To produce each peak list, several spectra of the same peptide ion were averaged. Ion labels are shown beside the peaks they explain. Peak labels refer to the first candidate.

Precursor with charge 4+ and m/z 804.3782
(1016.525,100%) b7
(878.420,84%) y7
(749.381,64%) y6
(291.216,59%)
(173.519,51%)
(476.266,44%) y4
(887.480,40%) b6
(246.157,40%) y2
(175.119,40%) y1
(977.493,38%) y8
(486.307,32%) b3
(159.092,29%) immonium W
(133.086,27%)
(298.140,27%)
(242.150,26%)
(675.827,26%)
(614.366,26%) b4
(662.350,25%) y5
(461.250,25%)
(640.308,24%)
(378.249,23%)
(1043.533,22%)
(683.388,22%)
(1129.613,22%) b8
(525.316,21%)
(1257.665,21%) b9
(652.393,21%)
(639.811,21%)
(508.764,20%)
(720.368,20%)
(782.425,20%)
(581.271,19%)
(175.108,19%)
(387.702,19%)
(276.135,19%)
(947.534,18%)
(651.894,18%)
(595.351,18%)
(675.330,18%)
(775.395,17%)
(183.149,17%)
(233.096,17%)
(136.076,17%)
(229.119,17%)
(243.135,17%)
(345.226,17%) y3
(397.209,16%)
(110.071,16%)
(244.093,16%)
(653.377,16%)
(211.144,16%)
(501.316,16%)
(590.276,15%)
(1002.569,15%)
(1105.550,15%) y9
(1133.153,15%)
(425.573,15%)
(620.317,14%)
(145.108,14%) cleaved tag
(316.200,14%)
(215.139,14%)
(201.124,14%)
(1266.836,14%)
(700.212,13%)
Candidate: [+144.1021]-ILDQC[+57.0215]LELQMFQGNC[+57.0215]DQVESWMVAR [very high, 99%]
Modifications: an iTRAQ 4-plex tag on the N-terminus, carbamidomethylation on C5 and carbamidomethylation on C15
Elemental formula: C134[13C]3H216N37[15N]O43S4
Calculated mass: 3213.4837 Da
Bonds covered: 15 of 24

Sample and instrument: Sample species: Plasmodium falciparum. Peptides were fragmented with HCD.